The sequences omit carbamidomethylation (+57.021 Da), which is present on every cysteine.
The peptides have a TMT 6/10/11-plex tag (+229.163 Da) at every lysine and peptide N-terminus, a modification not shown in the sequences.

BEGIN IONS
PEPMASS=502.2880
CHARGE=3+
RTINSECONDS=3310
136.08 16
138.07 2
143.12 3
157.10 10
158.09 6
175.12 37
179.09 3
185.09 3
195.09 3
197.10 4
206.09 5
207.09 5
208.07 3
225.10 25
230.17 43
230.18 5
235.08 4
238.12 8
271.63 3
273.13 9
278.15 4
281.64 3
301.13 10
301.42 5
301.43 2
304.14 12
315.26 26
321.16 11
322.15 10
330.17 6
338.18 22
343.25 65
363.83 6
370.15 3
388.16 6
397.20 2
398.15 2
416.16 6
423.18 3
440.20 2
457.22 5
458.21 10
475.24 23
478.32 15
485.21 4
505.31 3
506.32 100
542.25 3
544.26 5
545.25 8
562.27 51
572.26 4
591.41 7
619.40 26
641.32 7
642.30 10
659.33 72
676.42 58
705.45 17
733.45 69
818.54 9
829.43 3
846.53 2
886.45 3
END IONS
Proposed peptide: LYLGGLPSHYR
Reliability: 0.99
PTMs: only the fixed ones
Precursor error: +1.4 ppm
Share of listed intensity explained: 92%
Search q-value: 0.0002
From protein: Laminin subunit alpha-1 (Lama1, P19137)
Ions assigned:
imm. Y 136.08
PS-CO internal 157.10
y1-NH3 158.09
y1 175.12
PS internal 185.09
SH-CO internal 197.10
SH-H2O internal 207.09
SH internal 225.10
tag ion 230.17
y3++ 238.12
HY-CO internal 273.13
y4++ 281.64
HY internal 301.13
PSH-H2O internal 304.14
a1 315.26
y2-NH3 321.16
PSH internal 322.15
y5++ 330.17
y2 338.18
b1 343.25
SHY-H2O internal 370.15
SHY internal 388.16
y3-NH3 458.21
y3 475.24
a2 478.32
PSHY internal 485.21
b2 506.32
y4-H2O 544.26
y4-NH3 545.25
y4 562.27
a3 591.41
b3 619.40
y5-H2O 641.32
y5-NH3 642.30
y5 659.33
b4 676.42
a5 705.45
b5 733.45
a6 818.54
y7 829.43
b6 846.53
y8 886.45

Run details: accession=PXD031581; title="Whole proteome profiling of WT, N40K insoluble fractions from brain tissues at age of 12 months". The specimen is from Mus musculus. The digesting enzyme was trypsin. Fragment spectra were generated by HCD and measured on Q Exactive HF.